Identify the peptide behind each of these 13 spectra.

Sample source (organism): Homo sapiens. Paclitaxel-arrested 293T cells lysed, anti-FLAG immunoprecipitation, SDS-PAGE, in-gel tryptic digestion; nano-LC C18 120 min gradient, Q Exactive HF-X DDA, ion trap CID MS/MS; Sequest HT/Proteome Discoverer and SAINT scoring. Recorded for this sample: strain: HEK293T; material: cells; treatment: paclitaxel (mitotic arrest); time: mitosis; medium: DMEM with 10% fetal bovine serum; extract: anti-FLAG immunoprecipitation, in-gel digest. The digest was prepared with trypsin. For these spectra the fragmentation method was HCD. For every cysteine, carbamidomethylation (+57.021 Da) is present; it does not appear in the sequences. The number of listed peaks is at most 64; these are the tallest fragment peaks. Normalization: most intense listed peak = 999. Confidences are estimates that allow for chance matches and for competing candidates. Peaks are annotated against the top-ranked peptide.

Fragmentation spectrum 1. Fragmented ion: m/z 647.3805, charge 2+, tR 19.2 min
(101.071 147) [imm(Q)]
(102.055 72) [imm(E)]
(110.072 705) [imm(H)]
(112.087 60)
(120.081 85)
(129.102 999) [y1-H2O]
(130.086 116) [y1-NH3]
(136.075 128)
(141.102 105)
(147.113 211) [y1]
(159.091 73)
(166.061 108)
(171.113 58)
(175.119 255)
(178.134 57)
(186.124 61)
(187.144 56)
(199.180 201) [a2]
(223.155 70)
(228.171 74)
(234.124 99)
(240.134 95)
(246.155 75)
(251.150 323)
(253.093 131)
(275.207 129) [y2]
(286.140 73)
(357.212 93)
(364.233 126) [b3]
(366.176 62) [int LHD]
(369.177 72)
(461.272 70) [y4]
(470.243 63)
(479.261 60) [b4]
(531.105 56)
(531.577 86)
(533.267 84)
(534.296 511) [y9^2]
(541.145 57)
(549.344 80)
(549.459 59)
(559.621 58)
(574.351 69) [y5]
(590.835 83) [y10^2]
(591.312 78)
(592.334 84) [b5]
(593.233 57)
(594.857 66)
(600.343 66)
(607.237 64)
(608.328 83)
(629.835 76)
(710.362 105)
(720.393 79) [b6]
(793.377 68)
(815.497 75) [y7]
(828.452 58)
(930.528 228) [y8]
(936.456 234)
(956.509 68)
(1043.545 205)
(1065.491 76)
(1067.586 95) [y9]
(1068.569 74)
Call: LLHDLQIGEKK
Certainty: 99%
Calculated mass: 1292.7452 Da
From protein: RNA-binding protein 25 (RBM25, P49756)

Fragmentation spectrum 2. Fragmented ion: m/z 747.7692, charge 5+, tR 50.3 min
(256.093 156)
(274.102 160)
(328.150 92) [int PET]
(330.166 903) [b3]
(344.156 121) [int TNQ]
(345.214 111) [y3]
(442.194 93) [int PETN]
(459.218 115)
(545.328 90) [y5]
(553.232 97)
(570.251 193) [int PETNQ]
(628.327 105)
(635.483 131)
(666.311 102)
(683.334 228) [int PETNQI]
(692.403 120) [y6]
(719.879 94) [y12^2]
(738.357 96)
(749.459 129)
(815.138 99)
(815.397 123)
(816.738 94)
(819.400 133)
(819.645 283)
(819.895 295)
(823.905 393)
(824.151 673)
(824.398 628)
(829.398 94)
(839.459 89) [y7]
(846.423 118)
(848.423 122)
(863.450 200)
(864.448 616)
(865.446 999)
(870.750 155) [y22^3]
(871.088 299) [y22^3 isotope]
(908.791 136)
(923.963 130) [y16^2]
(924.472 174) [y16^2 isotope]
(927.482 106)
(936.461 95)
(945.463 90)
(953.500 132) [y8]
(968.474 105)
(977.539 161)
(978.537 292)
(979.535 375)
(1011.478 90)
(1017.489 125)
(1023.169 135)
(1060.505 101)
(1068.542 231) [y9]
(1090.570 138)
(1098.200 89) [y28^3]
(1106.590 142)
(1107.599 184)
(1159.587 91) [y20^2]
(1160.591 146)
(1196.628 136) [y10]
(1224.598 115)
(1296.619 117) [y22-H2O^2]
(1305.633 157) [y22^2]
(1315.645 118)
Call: SEIIPETNQIYENDNKGVHDLEKDNFFSLTPK
Certainty: 90%
Calculated mass: 3733.8111 Da
From protein: Shugoshin 2 (SGO2, Q562F6)

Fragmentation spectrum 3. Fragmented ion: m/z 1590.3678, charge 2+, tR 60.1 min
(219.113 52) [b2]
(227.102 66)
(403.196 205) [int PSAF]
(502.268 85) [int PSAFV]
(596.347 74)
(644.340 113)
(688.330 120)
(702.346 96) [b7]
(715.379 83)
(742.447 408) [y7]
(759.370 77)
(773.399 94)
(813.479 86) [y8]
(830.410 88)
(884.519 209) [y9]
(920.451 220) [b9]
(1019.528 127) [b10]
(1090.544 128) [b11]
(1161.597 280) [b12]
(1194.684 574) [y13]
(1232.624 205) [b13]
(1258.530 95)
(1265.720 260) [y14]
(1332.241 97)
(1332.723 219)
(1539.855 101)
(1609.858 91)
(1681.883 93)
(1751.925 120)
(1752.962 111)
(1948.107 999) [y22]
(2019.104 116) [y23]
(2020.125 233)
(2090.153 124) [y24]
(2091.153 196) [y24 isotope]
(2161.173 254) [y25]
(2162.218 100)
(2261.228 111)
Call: AFLADPSAFVAAAPVAAATTAAPAAAAAPAKVEAK
Certainty: 90%
Calculated mass: 3178.7026 Da
From protein: Large ribosomal subunit protein uL10 (RPLP0, P05388)

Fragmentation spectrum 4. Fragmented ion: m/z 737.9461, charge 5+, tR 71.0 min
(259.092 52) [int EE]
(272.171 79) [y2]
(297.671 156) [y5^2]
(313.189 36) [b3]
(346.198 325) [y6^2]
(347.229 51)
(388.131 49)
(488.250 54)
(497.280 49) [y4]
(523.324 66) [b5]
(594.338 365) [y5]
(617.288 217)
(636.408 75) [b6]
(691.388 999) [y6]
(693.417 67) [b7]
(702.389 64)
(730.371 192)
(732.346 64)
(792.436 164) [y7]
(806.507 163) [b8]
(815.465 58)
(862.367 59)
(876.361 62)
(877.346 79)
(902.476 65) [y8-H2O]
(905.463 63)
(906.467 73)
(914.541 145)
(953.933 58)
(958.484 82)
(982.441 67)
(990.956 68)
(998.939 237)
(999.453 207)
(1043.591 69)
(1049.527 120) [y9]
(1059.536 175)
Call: VVNPLIGLLGEYGGDSDYEEEEEEEQTPPPQPR
Certainty: 90%
Calculated mass: 3684.6955 Da
From protein: RNA-binding protein 6 (RBM6, P78332)

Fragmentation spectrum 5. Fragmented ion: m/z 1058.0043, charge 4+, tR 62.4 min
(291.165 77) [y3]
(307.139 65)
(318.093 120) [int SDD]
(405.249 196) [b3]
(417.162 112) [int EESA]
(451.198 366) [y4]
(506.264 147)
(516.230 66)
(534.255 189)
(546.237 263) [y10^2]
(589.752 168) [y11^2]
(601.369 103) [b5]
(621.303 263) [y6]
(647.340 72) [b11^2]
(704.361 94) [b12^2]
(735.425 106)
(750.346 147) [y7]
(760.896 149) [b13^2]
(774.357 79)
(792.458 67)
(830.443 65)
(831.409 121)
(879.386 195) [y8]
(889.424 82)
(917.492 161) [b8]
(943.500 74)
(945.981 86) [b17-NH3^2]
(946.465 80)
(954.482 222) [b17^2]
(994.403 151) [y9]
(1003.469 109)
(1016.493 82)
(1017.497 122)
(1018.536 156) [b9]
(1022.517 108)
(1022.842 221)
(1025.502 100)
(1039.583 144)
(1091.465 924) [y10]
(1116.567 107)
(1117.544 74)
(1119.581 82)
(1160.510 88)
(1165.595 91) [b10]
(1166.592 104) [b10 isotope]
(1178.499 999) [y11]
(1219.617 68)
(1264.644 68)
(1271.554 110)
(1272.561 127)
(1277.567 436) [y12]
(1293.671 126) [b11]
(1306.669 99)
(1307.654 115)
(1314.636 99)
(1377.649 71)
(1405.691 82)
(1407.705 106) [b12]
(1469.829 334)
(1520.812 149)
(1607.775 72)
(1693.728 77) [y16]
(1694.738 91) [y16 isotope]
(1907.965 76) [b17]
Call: KYLPVGCVTFQNISSNVLEESAVSDDVVSPDEEGICSGK
Certainty: 99%
Calculated mass: 4227.9828 Da
From protein: Dedicator of cytokinesis protein 7 (DOCK7, Q96N67)

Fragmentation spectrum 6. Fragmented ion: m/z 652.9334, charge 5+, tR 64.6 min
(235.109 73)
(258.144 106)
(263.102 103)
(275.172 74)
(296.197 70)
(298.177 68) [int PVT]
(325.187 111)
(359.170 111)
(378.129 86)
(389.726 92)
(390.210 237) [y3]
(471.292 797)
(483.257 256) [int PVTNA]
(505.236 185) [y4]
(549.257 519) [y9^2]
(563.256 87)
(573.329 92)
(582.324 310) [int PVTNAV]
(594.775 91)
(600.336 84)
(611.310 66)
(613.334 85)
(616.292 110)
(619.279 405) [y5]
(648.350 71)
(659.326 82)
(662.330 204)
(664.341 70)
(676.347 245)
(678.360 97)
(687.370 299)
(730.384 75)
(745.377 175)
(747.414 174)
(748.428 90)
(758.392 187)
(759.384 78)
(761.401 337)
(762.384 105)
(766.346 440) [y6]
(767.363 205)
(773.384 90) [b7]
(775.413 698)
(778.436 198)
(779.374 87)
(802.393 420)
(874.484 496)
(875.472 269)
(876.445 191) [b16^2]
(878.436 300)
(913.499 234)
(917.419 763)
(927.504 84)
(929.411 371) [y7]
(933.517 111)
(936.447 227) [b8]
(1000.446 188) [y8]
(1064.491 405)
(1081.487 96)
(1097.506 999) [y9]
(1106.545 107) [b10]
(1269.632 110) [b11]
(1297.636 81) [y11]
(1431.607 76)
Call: MKEIAEAYLGYPVTNAVITVPAYFNDSQR
Certainty: 90%
Calculated mass: 3259.6224 Da
From protein: Heat shock 70 kDa protein 1A (HSPA1A, P0DMV8)

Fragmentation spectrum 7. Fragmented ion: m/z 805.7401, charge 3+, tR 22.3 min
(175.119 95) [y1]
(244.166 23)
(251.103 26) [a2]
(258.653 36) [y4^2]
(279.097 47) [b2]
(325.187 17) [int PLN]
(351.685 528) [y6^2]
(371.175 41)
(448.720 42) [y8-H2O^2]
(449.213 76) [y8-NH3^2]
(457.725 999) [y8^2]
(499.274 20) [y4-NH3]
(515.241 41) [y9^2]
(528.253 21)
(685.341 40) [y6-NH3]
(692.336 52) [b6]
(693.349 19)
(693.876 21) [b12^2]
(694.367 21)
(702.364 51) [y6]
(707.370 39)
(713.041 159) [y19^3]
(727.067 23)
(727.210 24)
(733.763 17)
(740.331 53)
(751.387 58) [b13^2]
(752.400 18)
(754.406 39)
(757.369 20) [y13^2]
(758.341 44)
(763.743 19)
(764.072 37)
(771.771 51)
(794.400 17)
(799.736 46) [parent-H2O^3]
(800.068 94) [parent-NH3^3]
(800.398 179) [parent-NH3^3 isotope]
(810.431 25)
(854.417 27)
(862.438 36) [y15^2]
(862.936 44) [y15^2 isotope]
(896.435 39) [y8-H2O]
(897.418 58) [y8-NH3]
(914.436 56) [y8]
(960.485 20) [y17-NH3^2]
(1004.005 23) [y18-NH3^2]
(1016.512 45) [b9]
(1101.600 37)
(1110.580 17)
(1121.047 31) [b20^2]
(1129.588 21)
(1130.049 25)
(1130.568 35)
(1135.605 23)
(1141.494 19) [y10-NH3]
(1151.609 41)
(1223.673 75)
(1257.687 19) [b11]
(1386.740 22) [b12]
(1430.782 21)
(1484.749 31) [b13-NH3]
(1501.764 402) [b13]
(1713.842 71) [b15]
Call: YDLSGRPLNIKEDPDGENARR
Certainty: 99%
Calculated mass: 2414.1938 Da
From protein: Myelin expression factor 2 (MYEF2, Q9P2K5)

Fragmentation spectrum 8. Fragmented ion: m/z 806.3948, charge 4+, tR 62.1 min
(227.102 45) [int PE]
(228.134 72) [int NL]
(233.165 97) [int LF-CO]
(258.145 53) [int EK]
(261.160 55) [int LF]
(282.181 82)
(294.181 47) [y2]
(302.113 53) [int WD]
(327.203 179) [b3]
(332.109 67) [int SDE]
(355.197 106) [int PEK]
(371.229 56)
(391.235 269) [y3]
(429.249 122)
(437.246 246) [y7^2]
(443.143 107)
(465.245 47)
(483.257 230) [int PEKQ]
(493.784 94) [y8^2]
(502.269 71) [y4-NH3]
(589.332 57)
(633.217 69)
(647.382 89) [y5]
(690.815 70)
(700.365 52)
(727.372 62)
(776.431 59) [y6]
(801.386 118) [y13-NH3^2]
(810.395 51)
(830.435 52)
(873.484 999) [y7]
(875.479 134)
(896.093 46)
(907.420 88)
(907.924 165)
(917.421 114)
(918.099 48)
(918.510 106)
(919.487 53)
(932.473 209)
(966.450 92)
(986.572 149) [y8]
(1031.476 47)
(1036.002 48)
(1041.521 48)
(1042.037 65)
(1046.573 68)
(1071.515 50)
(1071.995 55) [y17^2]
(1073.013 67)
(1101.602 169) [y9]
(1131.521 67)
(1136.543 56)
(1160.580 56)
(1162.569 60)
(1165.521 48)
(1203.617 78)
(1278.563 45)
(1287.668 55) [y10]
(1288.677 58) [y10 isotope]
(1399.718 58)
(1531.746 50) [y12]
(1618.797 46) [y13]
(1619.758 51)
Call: VNLFTDFDKYM[+15.9949]TISDEWDIPEKQPFK
Certainty: 90%
Calculated mass: 3221.5267 Da
From protein: Eukaryotic translation initiation factor 3 subunit B (EIF3B, P55884)

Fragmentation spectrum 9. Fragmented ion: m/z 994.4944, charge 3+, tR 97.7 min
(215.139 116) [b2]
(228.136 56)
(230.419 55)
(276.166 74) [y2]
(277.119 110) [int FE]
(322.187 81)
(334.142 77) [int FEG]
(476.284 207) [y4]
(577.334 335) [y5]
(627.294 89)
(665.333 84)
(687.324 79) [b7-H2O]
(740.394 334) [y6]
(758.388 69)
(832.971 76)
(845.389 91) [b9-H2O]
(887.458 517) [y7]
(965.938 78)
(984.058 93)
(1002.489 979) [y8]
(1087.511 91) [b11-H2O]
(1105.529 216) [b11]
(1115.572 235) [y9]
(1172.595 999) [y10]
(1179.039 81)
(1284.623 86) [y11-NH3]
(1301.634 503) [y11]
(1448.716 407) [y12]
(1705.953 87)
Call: TLSSSTQASLEIDSLFEGIDFYTSITR
Certainty: 90%
Calculated mass: 2980.4553 Da
From protein: Heat shock 70 kDa protein 1A (HSPA1A, P0DMV8)

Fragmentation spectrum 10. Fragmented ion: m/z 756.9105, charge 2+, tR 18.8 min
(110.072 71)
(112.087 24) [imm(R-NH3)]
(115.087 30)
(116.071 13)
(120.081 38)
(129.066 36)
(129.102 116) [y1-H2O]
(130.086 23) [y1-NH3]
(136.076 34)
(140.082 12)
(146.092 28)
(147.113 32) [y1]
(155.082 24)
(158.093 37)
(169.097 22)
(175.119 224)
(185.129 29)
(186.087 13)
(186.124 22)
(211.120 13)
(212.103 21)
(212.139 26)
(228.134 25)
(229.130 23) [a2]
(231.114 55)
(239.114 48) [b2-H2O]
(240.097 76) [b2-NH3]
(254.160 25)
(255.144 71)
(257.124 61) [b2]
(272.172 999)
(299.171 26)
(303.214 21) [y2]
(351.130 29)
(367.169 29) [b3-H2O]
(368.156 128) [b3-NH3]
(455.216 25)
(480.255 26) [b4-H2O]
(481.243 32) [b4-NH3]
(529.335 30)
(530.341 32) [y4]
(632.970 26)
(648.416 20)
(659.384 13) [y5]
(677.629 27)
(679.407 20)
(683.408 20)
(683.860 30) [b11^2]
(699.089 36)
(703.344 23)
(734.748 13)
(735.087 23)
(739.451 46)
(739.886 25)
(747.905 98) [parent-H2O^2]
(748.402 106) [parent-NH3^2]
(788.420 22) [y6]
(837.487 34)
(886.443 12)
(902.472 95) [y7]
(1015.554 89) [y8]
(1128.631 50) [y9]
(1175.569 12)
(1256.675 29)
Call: QQQLLNEENLRK
Certainty: 99%
Calculated mass: 1511.8056 Da

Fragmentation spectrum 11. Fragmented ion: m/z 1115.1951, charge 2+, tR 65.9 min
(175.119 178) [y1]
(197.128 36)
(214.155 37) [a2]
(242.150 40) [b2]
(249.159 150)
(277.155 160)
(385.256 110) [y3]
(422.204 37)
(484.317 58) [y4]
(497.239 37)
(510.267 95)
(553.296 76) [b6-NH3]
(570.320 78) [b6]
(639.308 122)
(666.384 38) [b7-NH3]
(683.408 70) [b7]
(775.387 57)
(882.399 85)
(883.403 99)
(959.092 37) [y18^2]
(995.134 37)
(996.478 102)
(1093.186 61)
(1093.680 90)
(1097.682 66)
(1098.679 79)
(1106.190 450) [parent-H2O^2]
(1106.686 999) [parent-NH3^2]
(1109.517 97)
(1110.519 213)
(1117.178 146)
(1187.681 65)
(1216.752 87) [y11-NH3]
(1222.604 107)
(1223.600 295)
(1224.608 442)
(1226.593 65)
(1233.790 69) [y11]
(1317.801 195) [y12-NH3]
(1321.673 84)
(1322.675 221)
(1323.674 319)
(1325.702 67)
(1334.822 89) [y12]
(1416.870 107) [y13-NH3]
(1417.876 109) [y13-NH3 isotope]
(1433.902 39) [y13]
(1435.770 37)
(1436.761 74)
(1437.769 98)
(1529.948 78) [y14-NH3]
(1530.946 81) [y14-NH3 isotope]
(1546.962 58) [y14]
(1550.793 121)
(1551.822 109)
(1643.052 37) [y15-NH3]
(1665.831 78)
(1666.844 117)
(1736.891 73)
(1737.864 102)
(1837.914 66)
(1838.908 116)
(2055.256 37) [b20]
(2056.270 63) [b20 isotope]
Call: QLASGLLLVTGPLVLNRVPLR
Certainty: 98%
Calculated mass: 2228.3733 Da
From protein: Large ribosomal subunit protein eL6 (RPL6, Q02878)

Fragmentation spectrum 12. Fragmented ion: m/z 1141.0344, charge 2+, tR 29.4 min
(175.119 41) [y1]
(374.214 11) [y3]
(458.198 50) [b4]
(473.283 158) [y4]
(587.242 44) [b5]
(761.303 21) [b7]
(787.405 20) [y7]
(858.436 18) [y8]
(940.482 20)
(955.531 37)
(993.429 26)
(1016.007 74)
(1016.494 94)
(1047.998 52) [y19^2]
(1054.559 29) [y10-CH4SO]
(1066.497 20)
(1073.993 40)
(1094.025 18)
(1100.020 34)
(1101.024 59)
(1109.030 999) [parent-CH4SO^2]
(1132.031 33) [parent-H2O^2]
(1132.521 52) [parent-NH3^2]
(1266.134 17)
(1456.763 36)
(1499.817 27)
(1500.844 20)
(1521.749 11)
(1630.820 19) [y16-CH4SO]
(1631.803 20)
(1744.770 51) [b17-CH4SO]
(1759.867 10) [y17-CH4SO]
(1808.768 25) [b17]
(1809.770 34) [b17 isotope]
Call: ADRDESSPYAAM[+15.9949]LAAQDVAQR
Certainty: 90%
Calculated mass: 2280.0441 Da
From protein: Small ribosomal subunit protein uS11 (RPS14, P62263)

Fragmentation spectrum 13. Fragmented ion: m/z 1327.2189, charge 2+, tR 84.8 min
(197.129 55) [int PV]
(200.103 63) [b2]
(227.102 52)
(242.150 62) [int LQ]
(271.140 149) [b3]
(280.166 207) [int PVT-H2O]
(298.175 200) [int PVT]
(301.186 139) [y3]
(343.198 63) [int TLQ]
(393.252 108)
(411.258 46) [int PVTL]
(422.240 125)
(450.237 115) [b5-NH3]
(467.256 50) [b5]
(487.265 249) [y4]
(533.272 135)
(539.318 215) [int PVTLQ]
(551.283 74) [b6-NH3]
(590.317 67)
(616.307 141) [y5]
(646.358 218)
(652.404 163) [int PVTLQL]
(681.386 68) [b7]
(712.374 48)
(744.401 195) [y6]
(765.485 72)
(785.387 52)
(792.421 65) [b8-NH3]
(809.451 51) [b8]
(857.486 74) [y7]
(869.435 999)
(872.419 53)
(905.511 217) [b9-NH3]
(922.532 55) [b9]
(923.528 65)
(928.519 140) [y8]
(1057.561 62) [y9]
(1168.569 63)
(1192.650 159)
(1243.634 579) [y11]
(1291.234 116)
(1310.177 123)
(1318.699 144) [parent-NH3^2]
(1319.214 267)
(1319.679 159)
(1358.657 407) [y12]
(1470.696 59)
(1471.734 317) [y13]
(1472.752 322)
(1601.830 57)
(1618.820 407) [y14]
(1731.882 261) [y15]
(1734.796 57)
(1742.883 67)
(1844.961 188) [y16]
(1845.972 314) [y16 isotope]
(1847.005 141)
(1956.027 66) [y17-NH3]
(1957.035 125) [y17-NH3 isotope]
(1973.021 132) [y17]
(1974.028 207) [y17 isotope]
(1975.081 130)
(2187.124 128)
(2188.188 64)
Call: QAAPVTLQLLFLDGEEALKEWGPK
Certainty: 99%
Calculated mass: 2652.4163 Da
From protein: Glutaminyl-peptide cyclotransferase-like protein (QPCTL, Q9NXS2)